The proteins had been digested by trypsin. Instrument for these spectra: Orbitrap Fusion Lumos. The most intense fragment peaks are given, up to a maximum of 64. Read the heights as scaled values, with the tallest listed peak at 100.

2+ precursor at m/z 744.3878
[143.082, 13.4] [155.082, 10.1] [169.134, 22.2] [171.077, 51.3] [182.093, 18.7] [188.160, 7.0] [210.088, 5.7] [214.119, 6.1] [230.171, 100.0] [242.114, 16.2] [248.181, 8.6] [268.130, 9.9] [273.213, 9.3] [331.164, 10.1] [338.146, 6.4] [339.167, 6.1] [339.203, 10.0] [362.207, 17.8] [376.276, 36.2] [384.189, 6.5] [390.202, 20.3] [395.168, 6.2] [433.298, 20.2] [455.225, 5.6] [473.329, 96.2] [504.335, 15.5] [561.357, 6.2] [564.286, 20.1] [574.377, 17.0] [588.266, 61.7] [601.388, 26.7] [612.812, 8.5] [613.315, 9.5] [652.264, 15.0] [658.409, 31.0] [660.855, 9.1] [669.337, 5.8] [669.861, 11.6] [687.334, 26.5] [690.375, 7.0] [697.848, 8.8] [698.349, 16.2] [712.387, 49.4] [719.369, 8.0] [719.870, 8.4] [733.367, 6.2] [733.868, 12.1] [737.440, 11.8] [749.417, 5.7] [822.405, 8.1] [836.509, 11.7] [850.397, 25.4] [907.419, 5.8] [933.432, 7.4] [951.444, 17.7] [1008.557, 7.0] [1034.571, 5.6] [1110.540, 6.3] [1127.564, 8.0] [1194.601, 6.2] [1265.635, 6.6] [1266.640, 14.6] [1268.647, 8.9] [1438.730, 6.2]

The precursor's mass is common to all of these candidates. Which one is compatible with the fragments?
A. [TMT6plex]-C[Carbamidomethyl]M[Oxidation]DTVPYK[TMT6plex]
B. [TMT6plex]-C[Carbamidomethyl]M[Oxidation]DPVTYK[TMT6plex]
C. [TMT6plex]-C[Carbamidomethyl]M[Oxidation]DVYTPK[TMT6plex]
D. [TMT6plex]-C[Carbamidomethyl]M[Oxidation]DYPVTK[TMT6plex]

Candidate C. Matched fragment ions of the b and y series: 4 for A, 4 for B, 7 for C and 4 for D.

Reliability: 99%
Matched peaks:
whole tag: 230.17
a1+: 362.21
y1+: 376.28
b1+: 390.20
y2+: 473.33
y3+: 574.38
b3-CH4SO+: 588.27
b3+: 652.26
b4-CH4SO+: 687.33
prec-CH4SO++: 712.39
y4+: 737.44
y5+: 836.51
b5-CH4SO+: 850.40
b6-CH4SO+: 951.44
y7-CH4SO+: 1034.57